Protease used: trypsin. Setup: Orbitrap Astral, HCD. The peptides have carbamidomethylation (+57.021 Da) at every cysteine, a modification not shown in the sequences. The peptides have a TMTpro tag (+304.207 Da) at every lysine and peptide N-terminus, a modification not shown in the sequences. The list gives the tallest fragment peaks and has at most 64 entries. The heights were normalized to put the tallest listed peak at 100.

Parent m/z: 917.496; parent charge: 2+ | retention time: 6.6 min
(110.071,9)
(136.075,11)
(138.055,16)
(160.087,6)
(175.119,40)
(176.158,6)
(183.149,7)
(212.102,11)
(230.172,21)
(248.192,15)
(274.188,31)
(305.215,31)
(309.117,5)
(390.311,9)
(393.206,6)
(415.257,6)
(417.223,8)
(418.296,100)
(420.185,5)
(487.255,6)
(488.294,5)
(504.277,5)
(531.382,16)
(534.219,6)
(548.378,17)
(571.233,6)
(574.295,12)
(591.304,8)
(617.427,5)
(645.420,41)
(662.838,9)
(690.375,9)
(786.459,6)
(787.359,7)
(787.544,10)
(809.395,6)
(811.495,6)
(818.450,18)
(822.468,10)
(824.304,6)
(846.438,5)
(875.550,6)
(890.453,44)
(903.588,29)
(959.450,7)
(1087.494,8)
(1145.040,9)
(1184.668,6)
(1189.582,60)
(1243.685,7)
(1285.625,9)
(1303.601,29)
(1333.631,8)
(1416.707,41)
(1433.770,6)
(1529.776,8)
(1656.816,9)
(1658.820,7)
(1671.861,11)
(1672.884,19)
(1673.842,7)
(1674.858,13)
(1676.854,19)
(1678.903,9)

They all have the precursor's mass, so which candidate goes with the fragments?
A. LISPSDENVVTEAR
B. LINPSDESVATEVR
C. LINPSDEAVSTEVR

LINPSDEAVSTEVR (C).

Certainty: firm, 99%
Labelled peaks:
y1 175.119
y2 274.188
y4 504.277
y5 591.304
y6 690.375
y8 890.453
y11 1189.582
y12 1303.601
y13 1416.707
b1 418.296
b2 531.382
b3 645.420
b9 1243.685
y4-NH3 487.255
y12-H2O 1285.625
b5-H2O 811.495
a3 617.427
internal NP 212.102
intact tag 305.215